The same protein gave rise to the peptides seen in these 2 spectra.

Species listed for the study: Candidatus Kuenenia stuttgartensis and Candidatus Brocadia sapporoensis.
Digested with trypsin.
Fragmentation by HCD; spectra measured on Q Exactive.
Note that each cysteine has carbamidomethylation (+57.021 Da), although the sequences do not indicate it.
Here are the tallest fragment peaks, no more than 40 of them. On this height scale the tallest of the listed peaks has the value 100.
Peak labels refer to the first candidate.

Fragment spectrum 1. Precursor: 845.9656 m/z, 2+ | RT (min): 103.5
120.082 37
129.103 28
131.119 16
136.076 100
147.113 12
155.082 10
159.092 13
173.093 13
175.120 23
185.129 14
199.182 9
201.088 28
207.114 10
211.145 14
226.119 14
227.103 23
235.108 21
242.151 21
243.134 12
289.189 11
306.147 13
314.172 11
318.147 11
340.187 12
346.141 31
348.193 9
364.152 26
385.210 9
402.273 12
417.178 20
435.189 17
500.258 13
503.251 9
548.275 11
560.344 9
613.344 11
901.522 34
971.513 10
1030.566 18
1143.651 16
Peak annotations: 147.113 is y1 +K, 289.189 is y3 +AA, 402.273 is y4 +I, 560.344 is y6 +SA, 901.522 is y9 +PLM, 1030.566 is y10 +E, 1143.651 is y11 +I, 201.088 is b2 +EA, 364.152 is b3 +Y, 435.189 is b4 +A, 548.275 is b5 +L, 129.103 is y1-H2O, 346.141 is b3-H2O, 417.178 is b4-H2O, 173.093 is a2, 185.129 is internal AL, 207.114 is internal AY-CO, 211.145 is internal PL, 227.103 is internal EP, 235.108 is internal AY, 243.134 is internal IE, 306.147 is internal AYA, 340.187 is internal IEP, 348.193 is internal YAL, 500.258 is internal PLMSA, 613.344 is internal PLMSAI, 136.076 is imm. Y
Interpretation: EAYALIEPLMSAIAAK 99%

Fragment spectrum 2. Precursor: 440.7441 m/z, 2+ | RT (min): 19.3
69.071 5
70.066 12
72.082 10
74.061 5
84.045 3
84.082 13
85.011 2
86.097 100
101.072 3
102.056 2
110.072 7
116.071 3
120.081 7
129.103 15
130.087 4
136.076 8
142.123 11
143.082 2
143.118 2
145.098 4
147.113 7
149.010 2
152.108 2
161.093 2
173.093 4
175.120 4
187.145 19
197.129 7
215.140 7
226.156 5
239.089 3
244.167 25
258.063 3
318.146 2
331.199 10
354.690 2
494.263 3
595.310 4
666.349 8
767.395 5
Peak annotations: 147.113 is y1 +K, 244.167 is y2 +P, 331.199 is y3 +S, 494.263 is y4 +Y, 595.310 is y5 +T, 666.349 is y6 +A, 767.395 is y7 +T, 215.140 is b2 +IT, 129.103 is y1-H2O, 130.087 is y1-NH3, 226.156 is y2-H2O, 197.129 is b2-H2O, 187.145 is a2, 145.098 is internal TA-CO, 173.093 is internal TA, 70.066 is imm. P, 74.061 is imm. T, 84.082 is imm. K-NH3, 86.097 is imm. L/I, 136.076 is imm. Y
Interpretation: ITATYSPK 99%

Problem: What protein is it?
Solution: 6-phosphogluconate dehydrogenase, decarboxylating (gnd, Q1PUZ1, Kuenenia stuttgartiensis).

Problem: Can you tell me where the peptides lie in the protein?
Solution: ITATYSPK (52-59), EAYALIEPLMSAIAAK (148-163).

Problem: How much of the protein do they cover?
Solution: The covered part amounts to 24 of 472 residues (5%).